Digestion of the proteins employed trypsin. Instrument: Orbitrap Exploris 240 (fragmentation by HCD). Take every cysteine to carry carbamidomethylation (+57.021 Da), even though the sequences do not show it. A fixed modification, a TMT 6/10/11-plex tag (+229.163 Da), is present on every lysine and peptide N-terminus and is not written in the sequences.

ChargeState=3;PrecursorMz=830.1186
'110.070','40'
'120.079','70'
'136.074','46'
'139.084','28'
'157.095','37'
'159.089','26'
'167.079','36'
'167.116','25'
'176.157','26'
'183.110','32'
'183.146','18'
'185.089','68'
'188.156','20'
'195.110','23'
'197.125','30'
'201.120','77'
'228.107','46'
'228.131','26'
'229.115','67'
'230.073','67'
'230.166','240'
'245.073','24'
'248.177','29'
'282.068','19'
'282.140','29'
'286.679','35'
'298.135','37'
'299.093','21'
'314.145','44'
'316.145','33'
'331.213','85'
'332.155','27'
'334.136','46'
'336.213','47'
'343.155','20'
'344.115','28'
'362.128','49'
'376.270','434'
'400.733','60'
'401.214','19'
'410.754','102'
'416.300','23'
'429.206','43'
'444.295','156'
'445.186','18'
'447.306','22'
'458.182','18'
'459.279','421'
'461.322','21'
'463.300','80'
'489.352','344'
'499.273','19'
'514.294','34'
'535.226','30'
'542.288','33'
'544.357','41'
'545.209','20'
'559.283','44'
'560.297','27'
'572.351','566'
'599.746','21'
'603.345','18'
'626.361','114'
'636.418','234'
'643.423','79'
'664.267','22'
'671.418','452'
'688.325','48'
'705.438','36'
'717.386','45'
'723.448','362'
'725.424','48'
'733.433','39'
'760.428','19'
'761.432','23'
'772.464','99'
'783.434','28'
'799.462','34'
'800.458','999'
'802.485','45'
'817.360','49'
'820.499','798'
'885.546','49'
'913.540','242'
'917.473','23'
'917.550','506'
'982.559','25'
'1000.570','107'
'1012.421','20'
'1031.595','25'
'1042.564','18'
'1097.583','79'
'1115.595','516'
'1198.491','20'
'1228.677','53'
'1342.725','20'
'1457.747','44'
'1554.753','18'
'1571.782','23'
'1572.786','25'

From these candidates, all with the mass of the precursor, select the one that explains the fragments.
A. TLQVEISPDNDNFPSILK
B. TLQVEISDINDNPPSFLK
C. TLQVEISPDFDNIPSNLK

B, which is TLQVEISDINDNPPSFLK.

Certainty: very strong
Fragment annotation: 120.079 is immonium F; 157.095 is internal PS-CO; 167.079 is internal PS-H2O; 167.116 is internal PP-CO; 183.110 is internal IS-H2O; 185.089 is internal PS; 195.110 is internal PP; 201.120 is internal IS; 228.131 is internal QV; 229.115 is internal VE; 230.073 is internal ND; 230.166 is tag ion; 282.140 is internal PPS; 298.135 is internal ISD-H2O; 314.145 is internal PSF-H2O; 316.145 is internal ISD; 331.213 is b1; 332.155 is internal PSF; 343.155 is internal DIN; 344.115 is internal NDN; 376.270 is y1; 410.754 is y5++; 416.300 is a2; 429.206 is internal PPSF; 444.295 is b2; 445.186 is internal EISD; 458.182 is internal DIND; 459.279 is y6++; 489.352 is y2; 542.288 is internal PPSFL; 544.357 is a3; 572.351 is b3; 636.418 is y3; 643.423 is a4; 671.418 is b4; 705.438 is y4-H2O; 723.448 is y4; 772.464 is a5; 783.434 is b5-NH3; 800.458 is b5; 802.485 is y5-H2O; 820.499 is y5; 885.546 is a6; 913.540 is b6; 917.550 is y6; 982.559 is b7-H2O; 1000.570 is b7; 1031.595 is y7; 1097.583 is b8-H2O; 1115.595 is b8; 1228.677 is b9; 1342.725 is b10; 1457.747 is b11; 1554.753 is b12-NH3; 1571.782 is b12; 1572.786 is b12 isotope